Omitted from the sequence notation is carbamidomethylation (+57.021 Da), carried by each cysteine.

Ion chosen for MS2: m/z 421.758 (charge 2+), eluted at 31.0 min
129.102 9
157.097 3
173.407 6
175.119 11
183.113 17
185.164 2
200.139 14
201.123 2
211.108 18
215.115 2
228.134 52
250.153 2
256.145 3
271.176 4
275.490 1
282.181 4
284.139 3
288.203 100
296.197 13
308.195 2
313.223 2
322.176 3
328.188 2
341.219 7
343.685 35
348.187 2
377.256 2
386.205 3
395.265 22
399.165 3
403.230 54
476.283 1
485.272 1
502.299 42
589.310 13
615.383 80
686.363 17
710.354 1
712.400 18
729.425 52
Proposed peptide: LNLVDLR
ID confidence: 0.99
Next best: none
Intensity explained: 74%; Backbone bonds with an ion: 6 of 6; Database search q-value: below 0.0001; Protein: Modulator of FtsH protease HflC (hflC, A0A0D8FW60); Taxon: Ferrimicrobium acidiphilum; Neutral mass: 841.501 Da; Stretches of unproven order: none
Identified fragments:
129.102 9 n/a
157.097 3 n/a
173.407 6 n/a
175.119 11 y1
183.113 17 n/a
185.164 2 n/a
200.139 14 a2
201.123 2 n/a
211.108 18 b2-NH3
215.115 2 n/a
228.134 52 b2
250.153 2 n/a
256.145 3 n/a
271.176 4 y2-NH3
275.490 1 n/a
282.181 4 n/a
284.139 3 n/a
288.203 100 y2
296.197 13 n/a
308.195 2 y5²⁺
313.223 2 a3
322.176 3 n/a
328.188 2 int(LVD)
341.219 7 b3
343.685 35 n/a
348.187 2 n/a
377.256 2 n/a
386.205 3 y3-NH3
395.265 22 n/a
399.165 3 n/a
403.230 54 y3
476.283 1 n/a
485.272 1 y4-NH3
502.299 42 y4
589.310 13 n/a
615.383 80 y5
686.363 17 n/a
710.354 1 n/a
712.400 18 y6-NH3
729.425 52 y6

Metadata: This one is from Ferrimicrobium acidiphilum DSM 19497. Sample details: strain: DSM 19497; material: cells. Cleaved with trypsin. Mass spectrometer Orbitrap Fusion, fragmentation HCD.